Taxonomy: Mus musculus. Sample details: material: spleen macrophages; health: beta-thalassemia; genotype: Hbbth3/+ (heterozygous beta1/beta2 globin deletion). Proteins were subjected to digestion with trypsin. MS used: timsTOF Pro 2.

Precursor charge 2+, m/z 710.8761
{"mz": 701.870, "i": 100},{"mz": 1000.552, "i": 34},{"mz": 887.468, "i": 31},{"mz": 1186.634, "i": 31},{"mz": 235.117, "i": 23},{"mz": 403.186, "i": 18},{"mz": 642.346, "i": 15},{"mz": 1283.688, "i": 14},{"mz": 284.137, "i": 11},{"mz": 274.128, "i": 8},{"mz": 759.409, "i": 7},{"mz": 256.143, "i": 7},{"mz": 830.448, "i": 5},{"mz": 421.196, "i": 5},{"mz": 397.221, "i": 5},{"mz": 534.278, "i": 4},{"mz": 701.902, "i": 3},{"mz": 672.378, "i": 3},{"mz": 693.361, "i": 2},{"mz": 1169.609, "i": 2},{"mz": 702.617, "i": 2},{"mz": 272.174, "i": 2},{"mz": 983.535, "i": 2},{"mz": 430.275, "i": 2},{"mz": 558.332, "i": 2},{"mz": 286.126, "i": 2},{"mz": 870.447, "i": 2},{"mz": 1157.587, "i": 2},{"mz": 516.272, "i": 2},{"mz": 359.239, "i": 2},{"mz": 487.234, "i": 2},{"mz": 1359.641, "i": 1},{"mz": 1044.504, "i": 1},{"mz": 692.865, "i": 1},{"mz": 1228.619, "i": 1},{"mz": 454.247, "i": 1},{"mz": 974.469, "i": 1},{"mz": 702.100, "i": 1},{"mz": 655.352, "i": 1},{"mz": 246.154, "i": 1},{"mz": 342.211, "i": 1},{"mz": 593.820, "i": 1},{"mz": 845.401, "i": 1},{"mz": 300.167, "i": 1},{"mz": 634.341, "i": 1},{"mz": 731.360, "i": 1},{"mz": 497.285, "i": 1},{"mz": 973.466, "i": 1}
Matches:
1. HPWLGASNQALAR, confident
Chemical formula: C63H97N21O17
Explained intensity: 92%
Cleavages seen: 11 of 12
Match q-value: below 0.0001
Protein match: Eosinophil peroxidase (Epx, P49290)
Residues: 158-170
Stretches of unproven order: A12-R13
Explained peaks: 235.117 [b2]; 246.154 [y2]; 256.143 [int(PW-CO)]; 284.137 [int(PW)]; 342.211 [y3-NH3]; 359.239 [y3]; 397.221 [int(PWL)]; 403.186 [b3-H2O]; 421.196 [b3]; 430.275 [y4]; 454.247 [int(PWLG)]; 487.234 [b9-H2O²⁺]; 516.272 [b4-H2O]; 534.278 [b4]; 558.332 [y5]; 593.820 [y11²⁺]; 642.346 [y12²⁺]; 655.352 [y6-NH3]; 672.378 [y6]; 701.870 [precursor-H2O²⁺]; 731.360 [b7-H2O]; 759.409 [y7]; 830.448 [y8]; 845.401 [b8-H2O]; 870.447 [y9-NH3]; 887.468 [y9]; 973.466 [b9-H2O]; 983.535 [y10-NH3]; 1000.552 [y10]; 1044.504 [b10-H2O]; 1157.587 [b11-H2O]; 1169.609 [y11-NH3]; 1186.634 [y11]; 1228.619 [b12-H2O]; 1283.688 [y12]